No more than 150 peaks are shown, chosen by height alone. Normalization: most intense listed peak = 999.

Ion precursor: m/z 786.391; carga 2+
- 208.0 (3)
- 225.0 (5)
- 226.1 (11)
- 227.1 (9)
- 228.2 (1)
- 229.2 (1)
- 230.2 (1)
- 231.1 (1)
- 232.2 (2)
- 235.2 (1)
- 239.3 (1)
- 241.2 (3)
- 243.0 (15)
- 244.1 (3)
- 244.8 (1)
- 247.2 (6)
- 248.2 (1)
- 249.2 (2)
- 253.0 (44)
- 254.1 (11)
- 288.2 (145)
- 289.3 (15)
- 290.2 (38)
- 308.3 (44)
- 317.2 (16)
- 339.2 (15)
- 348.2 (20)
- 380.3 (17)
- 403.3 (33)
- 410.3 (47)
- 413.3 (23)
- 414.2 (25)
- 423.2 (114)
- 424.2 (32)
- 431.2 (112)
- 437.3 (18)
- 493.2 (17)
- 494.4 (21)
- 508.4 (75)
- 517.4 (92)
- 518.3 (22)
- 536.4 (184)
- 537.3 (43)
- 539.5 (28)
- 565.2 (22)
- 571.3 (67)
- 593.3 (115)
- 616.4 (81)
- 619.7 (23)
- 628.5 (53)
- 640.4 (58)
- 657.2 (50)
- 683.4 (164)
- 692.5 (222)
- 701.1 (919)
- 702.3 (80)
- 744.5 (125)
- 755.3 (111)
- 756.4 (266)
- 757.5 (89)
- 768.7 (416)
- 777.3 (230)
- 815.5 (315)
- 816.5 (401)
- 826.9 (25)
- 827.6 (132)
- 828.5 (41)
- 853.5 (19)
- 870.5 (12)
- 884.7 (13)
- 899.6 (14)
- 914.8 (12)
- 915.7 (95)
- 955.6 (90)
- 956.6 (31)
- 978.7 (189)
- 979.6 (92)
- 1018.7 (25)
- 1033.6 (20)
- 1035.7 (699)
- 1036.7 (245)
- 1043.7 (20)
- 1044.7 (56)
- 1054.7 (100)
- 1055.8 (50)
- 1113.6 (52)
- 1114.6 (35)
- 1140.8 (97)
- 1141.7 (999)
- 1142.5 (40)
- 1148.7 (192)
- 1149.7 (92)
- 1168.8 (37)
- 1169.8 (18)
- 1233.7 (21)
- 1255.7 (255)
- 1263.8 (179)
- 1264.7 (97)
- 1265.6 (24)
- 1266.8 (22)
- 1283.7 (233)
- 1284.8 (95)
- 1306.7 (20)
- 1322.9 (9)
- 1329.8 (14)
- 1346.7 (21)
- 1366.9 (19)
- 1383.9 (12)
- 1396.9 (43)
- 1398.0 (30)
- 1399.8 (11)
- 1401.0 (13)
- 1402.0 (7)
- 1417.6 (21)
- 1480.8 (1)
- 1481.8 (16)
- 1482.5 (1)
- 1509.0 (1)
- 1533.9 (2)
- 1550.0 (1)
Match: TSQNPEVNYEALAK(+8), 0.99
Molecular formula: C61[13C]6H106N16[15N]2O25; Theoretical neutral mass: 1570.7718 Da; Intensity explained: 34%; Bonds covered: 11 of 13; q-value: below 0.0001; Protein's organism: Staphylococcus aureus; Observed mass: 1570.767 Da
Fragment annotation: 403.3 [a4]; 410.3 [y4]; 413.3 [b4-H2O]; 414.2 [b4-NH3]; 431.2 [b4]; 539.5 [y5]; 571.3 [y10²⁺]; 628.5 [y11²⁺]; 640.4 [b6-NH3]; 657.2 [b6]; 683.4 [y12-H2O²⁺]; 692.5 [y12²⁺]; 756.4 [b7]; 757.5 [b7+i]; 777.3 [prec-H2O²⁺]; 816.5 [y7]; 915.7 [y8]; 1033.6 [b9]; 1044.7 [y9]; 1141.7 [y10]; 1233.7 [b11]; 1255.7 [y11]; 1346.7 [b12]; 1417.6 [b13]

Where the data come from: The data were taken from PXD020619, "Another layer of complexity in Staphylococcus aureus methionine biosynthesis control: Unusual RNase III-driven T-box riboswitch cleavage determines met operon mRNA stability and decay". Source organism: Staphylococcus aureus subsp. aureus str. Newman. Sample conditions: strain: Newman; material: cells; medium: chemically defined medium without methionine; treatment: methionine addition after methionine deprivation; dose: 10 mM methionine. The proteins had been digested by trypsin. The fragment scans are low resolution (about ±0.5 m/z).